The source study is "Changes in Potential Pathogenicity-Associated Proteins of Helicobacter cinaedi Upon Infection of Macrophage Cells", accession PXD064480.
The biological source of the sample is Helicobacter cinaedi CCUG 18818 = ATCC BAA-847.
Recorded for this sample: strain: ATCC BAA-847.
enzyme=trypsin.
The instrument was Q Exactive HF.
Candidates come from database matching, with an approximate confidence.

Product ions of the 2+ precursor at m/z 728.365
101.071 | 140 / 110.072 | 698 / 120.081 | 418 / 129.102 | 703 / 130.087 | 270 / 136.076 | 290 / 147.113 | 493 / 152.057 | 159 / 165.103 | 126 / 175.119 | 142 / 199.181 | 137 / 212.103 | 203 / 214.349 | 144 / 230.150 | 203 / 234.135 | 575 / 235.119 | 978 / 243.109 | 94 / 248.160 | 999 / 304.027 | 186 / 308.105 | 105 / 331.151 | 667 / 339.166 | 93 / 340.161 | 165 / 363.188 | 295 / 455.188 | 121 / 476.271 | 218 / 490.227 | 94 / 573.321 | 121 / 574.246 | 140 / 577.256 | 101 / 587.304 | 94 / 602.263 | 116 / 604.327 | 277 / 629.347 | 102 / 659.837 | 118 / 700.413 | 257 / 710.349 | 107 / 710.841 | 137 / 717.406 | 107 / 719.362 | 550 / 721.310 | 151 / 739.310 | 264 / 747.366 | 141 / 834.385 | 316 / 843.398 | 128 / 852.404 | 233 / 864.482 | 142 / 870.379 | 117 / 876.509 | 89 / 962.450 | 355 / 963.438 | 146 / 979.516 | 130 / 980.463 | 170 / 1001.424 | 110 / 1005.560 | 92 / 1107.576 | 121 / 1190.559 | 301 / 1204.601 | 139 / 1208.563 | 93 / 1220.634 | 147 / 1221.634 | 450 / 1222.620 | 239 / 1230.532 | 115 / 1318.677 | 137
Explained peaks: imm Q (101.071) | imm H (110.072) | imm F (120.081) | y1-H2O+ (129.102) | y1-NH3+ (130.087) | y1+ (147.113) | int. PN (212.103) | y2-H2O+ (230.150) | b2+ (235.119) | int. NQ (243.109) | y2+ (248.160) | b3-H2O+ (331.151) | int. PNQ (340.161) | y3+ (363.188) | int. PNQD (455.188) | y4+ (476.271) | b5-H2O+ (574.246) | y5-NH3+ (587.304) | y5+ (604.327) | y11++ (659.837) | y6+ (717.406) | precursor-H2O++ (719.362) | b6-H2O+ (721.310) | b6+ (739.310) | b7-H2O+ (834.385) | b7+ (852.404) | y7+ (864.482) | b8-H2O+ (962.450) | b8-NH3+ (963.438) | y8+ (979.516) | b8+ (980.463) | y9+ (1107.576) | b10-H2O+ (1190.559) | y10-NH3+ (1204.601) | b10+ (1208.563) | y10+ (1221.634) | y11+ (1318.677)
Likeliest peptide: HPNQDFIQIDTK
Probability correct: 99%
Modified residues: none
Theoretical neutral mass: 1454.7154 Da
Backbone bonds with an ion: 11 of 11
Protein match: ATP-dependent Clp protease ATP-binding subunit ClpX (clpX, A0AAI8ML48)
Order taken from the database: none